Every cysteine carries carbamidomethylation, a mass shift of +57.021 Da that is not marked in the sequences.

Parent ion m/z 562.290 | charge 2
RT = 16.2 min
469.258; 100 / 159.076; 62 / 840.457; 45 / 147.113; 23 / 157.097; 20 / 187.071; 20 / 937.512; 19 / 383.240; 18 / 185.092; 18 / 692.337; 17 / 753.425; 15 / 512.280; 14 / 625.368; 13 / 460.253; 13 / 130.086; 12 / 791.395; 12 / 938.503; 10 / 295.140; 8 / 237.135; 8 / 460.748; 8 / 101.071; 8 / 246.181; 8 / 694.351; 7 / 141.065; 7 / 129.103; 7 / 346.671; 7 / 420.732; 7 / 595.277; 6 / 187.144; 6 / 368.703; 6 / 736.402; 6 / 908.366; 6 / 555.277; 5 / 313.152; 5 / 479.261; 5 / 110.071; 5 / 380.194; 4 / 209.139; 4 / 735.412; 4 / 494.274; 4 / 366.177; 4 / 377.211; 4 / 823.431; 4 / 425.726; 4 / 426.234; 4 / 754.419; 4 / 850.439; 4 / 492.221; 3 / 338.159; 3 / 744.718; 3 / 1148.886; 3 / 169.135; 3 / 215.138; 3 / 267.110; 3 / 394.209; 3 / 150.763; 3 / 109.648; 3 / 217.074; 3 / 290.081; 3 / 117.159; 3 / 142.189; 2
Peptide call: DAPSQLEHVK
Reliability: very high
Chemical formula: C48H78N14O17; Matched intensity: 83%; Cleavages seen: 8 of 9; Observed mass: 1122.565 Da; Termini: one end was not made by the enzyme; Order not shown by the fragments: D1-A2
Fragment matches: imm Q (101.071) | imm H (110.071) | y1-H2O (129.103) | y1-NH3 (130.086) | y1 (147.113) | int(PS-CO) (157.097) | a2 (159.076) | int(PS) (185.092) | b2 (187.071) | int(HV-CO) (209.139) | int(HV) (237.135) | y2 (246.181) | int(EH) (267.110) | int(PSQ-H2O) (295.140) | int(PSQ) (313.152) | int(EHV) (366.177) | y6-NH3^2+ (368.703) | int(LEH) (380.194) | y3 (383.240) | y7^2+ (420.732) | int(PSQL) (426.234) | y8-H2O^2+ (460.253) | y8-NH3^2+ (460.748) | y8^2+ (469.258) | int(LEHV) (479.261) | y4-H2O (494.274) | y4 (512.280) | int(PSQLE) (555.277) | b6-NH3 (595.277) | y5 (625.368) | int(PSQLEH) (692.337) | y6-H2O (735.412) | y6-NH3 (736.402) | y6 (753.425) | y7-NH3 (823.431) | y7 (840.457) | y8 (937.512)

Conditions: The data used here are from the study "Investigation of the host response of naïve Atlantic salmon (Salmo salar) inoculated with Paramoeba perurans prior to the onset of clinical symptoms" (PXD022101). organism=Salmo salar. Protein cleavage by trypsin. These are HCD spectra acquired on Q Exactive.